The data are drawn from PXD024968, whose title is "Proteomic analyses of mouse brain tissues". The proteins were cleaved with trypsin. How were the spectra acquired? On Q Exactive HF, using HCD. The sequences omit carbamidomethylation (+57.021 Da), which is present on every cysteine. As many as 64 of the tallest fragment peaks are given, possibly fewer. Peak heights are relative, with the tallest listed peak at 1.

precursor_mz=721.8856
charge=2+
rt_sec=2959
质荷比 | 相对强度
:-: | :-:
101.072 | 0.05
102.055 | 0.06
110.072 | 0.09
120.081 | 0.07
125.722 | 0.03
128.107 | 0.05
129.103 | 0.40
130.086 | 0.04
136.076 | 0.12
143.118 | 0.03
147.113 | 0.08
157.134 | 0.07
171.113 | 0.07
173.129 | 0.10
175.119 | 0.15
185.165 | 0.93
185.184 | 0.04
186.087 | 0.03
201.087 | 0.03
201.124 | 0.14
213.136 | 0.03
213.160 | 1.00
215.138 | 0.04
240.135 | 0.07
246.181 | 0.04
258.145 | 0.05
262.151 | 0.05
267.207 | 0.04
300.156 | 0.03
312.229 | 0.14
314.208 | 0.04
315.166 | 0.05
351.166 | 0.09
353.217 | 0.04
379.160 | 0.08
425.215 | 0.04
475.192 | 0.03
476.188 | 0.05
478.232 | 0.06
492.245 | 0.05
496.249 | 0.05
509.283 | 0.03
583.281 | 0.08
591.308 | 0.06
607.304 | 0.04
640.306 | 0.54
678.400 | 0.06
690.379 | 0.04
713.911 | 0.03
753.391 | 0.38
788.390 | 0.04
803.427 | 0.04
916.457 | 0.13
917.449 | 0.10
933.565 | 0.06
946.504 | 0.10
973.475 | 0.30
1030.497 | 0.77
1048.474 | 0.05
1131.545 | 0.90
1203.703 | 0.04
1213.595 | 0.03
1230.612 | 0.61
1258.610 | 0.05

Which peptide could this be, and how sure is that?
VIVTGGYIGSAYSR
Assignment confidence: 0.99

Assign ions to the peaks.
{"immonium Y": 136.076, "internal IG-CO": 143.118, "internal IG": 171.113, "internal VT-CO": 173.129, "y1": 175.119, "a2": 185.165, "internal VT": 201.124, "b2": 213.160, "internal VTG-H2O": 240.135, "internal VTG": 258.145, "y2": 262.151, "b3": 312.229, "internal IVT": 314.208, "internal VTGG": 315.166, "internal TGGY": 379.160, "y3": 425.215, "y4": 496.249, "y5": 583.281, "y6": 640.306, "b7": 690.379, "y7": 753.391, "y8": 916.457, "y9": 973.475, "y10": 1030.497, "y11": 1131.545, "y12-NH3": 1213.595, "y12": 1230.612}

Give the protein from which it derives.
Kelch-like protein 31 (Klhl31, Q8BWA5), residues 468 to 481.

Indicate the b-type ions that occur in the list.
b2, b3 and b7.

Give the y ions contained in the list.
y1, y2, y3, y4, y5, y6, y7, y8, y9, y10, y11 and y12.